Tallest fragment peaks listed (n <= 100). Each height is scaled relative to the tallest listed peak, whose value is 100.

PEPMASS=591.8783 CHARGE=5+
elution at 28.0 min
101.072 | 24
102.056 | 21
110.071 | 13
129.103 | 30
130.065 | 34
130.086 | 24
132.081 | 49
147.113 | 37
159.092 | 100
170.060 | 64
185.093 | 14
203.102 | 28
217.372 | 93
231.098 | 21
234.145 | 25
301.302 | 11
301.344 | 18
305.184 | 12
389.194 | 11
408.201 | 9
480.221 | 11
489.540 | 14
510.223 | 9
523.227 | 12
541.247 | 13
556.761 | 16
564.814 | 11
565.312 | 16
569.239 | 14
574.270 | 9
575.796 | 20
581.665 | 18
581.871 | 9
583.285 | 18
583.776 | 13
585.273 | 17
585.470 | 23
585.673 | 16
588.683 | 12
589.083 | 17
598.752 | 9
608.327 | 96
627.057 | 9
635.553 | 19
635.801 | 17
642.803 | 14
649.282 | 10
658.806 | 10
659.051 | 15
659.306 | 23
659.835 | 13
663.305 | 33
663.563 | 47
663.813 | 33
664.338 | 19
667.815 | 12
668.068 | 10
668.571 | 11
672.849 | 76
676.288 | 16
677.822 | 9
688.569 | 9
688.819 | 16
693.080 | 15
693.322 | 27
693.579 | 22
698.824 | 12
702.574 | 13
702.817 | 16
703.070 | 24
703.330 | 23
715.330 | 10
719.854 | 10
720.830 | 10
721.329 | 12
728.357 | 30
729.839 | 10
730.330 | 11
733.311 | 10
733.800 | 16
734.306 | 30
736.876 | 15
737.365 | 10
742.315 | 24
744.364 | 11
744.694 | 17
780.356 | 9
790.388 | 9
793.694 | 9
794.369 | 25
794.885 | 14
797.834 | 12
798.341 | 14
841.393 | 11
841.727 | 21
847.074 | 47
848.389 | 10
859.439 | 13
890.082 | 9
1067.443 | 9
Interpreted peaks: immonium W (159.092), y11(2+) (608.327), y12(2+) (672.849), y24(3+) (847.074), y1 (147.113), y13-NH3(2+) (728.357), y1-H2O (129.103), y2 (234.145), immonium Q (101.072), b14(2+) (742.315), y1-NH3 (130.086), immonium E (102.056), b23(3+) (841.727), y12-NH3(2+) (664.338), y20(3+) iso1 (744.694), b14-NH3(2+) (733.800), b13-NH3(2+) (676.288), y13(2+) (736.876), b15-NH3(2+) iso1 (798.341), b11-NH3(2+) (569.239), immonium H (110.071), y8 (859.439), b15-NH3(2+) (797.834), y3 (305.184), y20(3+) (744.364), y10(2+) (564.814), b14-H2O(2+) (733.311), y25(3+) (890.082)
First choice: WTEGGGHSREGVDDQESLRPSNQQASK (almost certain)
Modified residues: none
Molecular formula: C120H187N41O47
Precursor error: +1.6 ppm
Explained intensity: 37%
Backbone bonds with an ion: 12 of 26
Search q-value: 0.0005
Source protein: Secretogranin-1 (Chgb, P16014)
Position in protein: 122-148
Organism: Mus musculus

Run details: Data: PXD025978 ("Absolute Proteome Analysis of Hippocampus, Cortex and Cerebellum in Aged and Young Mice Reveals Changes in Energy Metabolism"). The biological material was derived from Mus musculus. Sample conditions: strain: C57BL/10J; extract: SDS lysate, MED FASP LysC and trypsin digest. Protein digestion was performed with trypsin. Instrument and fragmentation method: Q Exactive HF, HCD.